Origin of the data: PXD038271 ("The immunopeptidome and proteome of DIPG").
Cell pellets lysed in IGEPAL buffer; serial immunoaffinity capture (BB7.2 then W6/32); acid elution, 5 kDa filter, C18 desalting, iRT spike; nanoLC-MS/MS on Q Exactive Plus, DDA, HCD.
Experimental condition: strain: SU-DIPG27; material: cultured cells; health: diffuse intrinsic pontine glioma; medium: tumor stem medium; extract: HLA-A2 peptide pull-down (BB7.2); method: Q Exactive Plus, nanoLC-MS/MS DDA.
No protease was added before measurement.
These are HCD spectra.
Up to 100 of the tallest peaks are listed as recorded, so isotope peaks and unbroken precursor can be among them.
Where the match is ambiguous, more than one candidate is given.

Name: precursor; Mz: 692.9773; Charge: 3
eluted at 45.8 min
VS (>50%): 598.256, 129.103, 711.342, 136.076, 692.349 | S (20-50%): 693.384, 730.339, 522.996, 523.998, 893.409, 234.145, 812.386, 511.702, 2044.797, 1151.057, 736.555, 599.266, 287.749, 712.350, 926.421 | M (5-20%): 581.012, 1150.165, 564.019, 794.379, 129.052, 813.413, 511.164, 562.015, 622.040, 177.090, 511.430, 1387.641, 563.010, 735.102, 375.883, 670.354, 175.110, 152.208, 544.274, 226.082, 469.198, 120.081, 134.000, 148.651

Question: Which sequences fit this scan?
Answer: RNPDDITNEEYGEFYKS
Probability: 0.99

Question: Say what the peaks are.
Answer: 598.256: b5, 711.342: b6, 136.076: imm(Y), 730.339: y6, 893.409: y7, 234.145: y2, 812.386: b7, 712.350: b6 iso1, 926.421: b8, 794.379: b7-H2O, 544.274: y4, 120.081: imm(F)